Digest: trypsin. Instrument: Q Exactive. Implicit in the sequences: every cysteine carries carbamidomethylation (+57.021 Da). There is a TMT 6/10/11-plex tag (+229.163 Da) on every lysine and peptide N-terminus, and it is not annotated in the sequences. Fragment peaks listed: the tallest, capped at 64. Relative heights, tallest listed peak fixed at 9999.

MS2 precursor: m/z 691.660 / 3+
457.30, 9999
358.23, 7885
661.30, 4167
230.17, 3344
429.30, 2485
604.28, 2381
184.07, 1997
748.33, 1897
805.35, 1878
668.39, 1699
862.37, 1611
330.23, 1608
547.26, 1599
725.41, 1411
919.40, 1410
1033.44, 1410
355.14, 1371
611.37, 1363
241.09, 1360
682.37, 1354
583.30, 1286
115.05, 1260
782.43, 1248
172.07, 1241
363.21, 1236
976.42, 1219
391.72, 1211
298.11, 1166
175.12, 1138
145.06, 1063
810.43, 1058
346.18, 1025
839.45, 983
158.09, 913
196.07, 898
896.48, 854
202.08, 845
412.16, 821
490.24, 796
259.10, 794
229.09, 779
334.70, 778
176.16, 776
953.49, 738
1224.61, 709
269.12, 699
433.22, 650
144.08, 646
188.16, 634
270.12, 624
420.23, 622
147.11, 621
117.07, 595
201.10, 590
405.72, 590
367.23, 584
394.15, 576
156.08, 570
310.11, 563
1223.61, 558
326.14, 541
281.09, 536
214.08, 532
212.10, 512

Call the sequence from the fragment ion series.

The precursor m/z of 691.660 at charge 3+ translates to a neutral mass of 2071.958 Da.

Take water plus a proton (19.018) as the start and read the y series from the C-terminus:
y1 175.12: +156.10 = R
y ion 346.18: +171.06 = tentatively G + N, order unknown
y ion 433.22: +87.04 = S
y ion 490.24: +57.02 = G
y ion 547.26: +57.02 = G
y ion 604.28: +57.02 = G
y ion 661.30: +57.02 = G
y ion 748.33: +87.03 = S
y ion 805.35: +57.02 = G
y ion 862.37: +57.02 = G
y ion 919.40: +57.03 = G
y ion 976.42: +57.02 = G
y ion 1033.44: +57.02 = G
Remainder from the last y ion to MH+: 1039.53 = a stretch that the mass alone does not identify

b ions read from the N-terminal end; the starting point is a proton (1.007):
b1 358.23: +357.22 = Q with the terminal +229.16
b2 457.30: +99.07 = V
b4 611.37: +154.07 = tentatively G + P, order unknown
b5 668.39: +57.02 = G
b6 725.41: +57.02 = G
b7 782.43: +57.02 = G
b8 839.45: +57.02 = G
b9 896.48: +57.03 = G
b10 953.49: +57.01 = G

Between the cleavages of b 953.49 and y 1033.44, by the precursor mass: 87.04 = S

That gives QV[gap 154.07]GGGGGGSGGGGGSGGGGS[gap 171.06]R; these steps do not settle the rest.

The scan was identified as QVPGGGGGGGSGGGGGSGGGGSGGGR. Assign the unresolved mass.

The gap of 154.07 is PG, calculated 154.074.
The gap of 171.06 is GGG, calculated 171.064.
The whole peptide comes to 2071.958 Da, against 2071.958 measured.

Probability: 0.99
Fragment matches: y1 at 175.12, y4 at 346.18, y5 at 433.22, y6 at 490.24, y7 at 547.26, y8 at 604.28, y9 at 661.30, y10 at 748.33, y11 at 805.35, y12 at 862.37, y13 at 919.40, y14 at 976.42, y15 at 1033.44, b1 at 358.23, b2 at 457.30, b4 at 611.37, b5 at 668.39, b6 at 725.41, b7 at 782.43, b8 at 839.45, b9 at 896.48, b10 at 953.49, y1-17 at 158.09, a1 at 330.23, a2 at 429.30, internal GG at 115.05, internal GS-28 at 117.07, internal GS at 145.06, internal GGG at 172.07, internal GGS-18 at 184.07, internal GGS at 202.08, internal PGG at 212.10, internal GGGG at 229.09, internal GGGS at 259.10, internal PGGG at 269.12, internal PGGGG at 326.14, cleaved tag at 230.17